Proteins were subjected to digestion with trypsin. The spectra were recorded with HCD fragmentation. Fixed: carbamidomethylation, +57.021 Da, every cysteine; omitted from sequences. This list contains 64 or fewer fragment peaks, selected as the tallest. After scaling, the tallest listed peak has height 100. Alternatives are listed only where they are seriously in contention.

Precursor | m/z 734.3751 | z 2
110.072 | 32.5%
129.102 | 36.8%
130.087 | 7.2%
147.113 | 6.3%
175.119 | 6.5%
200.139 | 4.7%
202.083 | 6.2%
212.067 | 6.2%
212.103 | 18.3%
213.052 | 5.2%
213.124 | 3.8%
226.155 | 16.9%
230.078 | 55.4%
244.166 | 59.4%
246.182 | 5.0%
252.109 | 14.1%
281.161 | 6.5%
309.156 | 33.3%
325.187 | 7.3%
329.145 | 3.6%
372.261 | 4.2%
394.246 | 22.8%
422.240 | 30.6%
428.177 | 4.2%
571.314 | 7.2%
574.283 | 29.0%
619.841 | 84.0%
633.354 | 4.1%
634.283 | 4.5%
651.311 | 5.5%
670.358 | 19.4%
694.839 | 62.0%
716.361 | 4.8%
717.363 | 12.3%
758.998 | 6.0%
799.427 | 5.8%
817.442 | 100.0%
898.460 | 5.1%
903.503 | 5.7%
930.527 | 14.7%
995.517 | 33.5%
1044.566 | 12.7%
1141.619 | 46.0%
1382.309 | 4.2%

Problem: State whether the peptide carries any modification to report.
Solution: No modifications to list.

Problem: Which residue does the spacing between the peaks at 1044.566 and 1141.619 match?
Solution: Gap: 97.053 | Match: proline (P) | Residue mass: 97.053

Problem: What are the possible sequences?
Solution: DNPPNIPSSSSKPK
Confidence: 99%

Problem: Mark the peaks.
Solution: y1-H2O = 129.102; y1-NH3 = 130.087; y1 = 147.113; a2 = 202.083; b2-H2O = 212.067; int. NP = 212.103; b2-NH3 = 213.052; y2-H2O = 226.155; b2 = 230.078; y2 = 244.166; int. NPP = 309.156; int. PNI = 325.187; y3 = 372.261; int. PPNI = 422.240; y11²⁺ = 571.314; int. PSSSSK = 574.283; y12²⁺ = 619.841; y6 = 633.354; b6-NH3 = 634.283; b6 = 651.311; y8-H2O = 799.427; y8 = 817.442; y9 = 930.527; y10 = 1044.566; y11 = 1141.619

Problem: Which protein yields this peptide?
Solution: Mitochondrial inner membrane protein OXA1L (OXA1L, Q15070, Homo sapiens), residues 412 to 425.

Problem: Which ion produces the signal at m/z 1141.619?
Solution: Peak at m/z 1141.619, assigned y11: the last 11 residues (PNIPSSSSKPK), charge 1+.

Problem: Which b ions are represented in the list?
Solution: b2 and b6.